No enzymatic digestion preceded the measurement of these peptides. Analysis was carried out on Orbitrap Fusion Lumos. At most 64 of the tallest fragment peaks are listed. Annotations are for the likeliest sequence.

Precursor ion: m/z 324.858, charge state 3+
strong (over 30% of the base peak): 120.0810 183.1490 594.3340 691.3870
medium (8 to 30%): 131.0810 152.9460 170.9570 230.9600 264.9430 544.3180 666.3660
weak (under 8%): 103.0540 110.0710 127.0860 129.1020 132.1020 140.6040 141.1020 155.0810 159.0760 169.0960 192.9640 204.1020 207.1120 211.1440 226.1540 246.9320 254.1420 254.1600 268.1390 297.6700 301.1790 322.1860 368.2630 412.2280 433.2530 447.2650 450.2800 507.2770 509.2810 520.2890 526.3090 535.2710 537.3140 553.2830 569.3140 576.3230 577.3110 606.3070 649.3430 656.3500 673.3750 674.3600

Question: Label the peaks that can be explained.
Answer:
322.19: y2 +RF
450.28: y3 +K
537.31: y4 +S
594.33: y5 +G
297.67: y5++
691.39: y6 +P
301.18: y8+++ +PI
169.10: b2 +AP
433.25: y3-NH3
520.29: y4-NH3
576.32: y5-H2O
577.31: y5-NH3
673.38: y6-H2O
674.36: y6-NH3
141.10: a2
127.09: internal PG-CO
155.08: internal PG
183.15: internal PI-CO
211.14: internal PI
526.31: internal PGSKR
120.08: imm(F)

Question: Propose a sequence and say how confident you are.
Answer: APIPGSKRF, 99%